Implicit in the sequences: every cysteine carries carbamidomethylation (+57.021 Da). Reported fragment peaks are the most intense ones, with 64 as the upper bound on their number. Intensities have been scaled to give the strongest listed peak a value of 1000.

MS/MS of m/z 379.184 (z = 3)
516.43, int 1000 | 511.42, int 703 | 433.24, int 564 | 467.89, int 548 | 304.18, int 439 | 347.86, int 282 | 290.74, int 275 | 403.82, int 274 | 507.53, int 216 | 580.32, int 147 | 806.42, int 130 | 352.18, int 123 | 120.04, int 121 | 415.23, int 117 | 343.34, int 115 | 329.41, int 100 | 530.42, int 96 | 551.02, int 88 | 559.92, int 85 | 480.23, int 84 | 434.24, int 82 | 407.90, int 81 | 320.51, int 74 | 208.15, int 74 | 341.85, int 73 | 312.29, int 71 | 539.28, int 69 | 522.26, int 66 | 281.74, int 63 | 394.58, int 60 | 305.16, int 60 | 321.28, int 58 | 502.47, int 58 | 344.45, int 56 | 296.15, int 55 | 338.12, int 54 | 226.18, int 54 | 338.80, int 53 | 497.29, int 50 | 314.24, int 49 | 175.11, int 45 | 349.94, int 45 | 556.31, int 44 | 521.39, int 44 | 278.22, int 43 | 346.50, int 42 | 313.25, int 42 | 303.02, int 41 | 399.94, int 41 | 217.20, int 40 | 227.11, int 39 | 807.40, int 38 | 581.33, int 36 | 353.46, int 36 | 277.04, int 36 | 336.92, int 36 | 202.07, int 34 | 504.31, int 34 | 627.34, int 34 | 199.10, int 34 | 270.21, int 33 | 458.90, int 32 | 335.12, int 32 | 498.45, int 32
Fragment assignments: 175.11 (y1+ +R) | 304.18 (y2+ +E) | 433.24 (y3+ +E) | 580.32 (y4+ +F) | 290.74 (y4++) | 806.42 (y6+ +PE) | 403.82 (y6++) | 467.89 (y7++ +K) | 511.42 (y8++ +S) | 202.07 (b2+ +NS) | 556.31 (b5+ +KPE) | 352.18 (b6++ +F) | 415.23 (y3-H2O+) | 343.34 (b6-H2O++) | 407.90 (b7-H2O++) | 120.04 (imm(F)) | 434.24 (y3+ M+1) | 581.33 (y4+ M+1) | 807.40 (y6+ M+1)
Best hit: NSKPEFEER (0.99)
Mods: none
Molecular formula: C48H74N14O18
Calculated mass: 1134.5306 Da
Cleavages seen: 7 of 8
From protein: Small ribosomal subunit protein uS5 (rpsE, Q601J7)

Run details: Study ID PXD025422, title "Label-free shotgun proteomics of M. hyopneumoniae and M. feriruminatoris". The study covers Mesomycoplasma hyopneumoniae 232 and Mycoplasma feriruminatoris. Conditions of this sample: strain: 232; material: cells; medium: Hayflick medium without glucose with 0.5% sodium pyruvate; time: 48 h growth. Digestion: trypsin. Recorded with CID fragmentation (instrument: LTQ Orbitrap Velos). Low-resolution MS/MS; allow 0.5 m/z on fragment masses.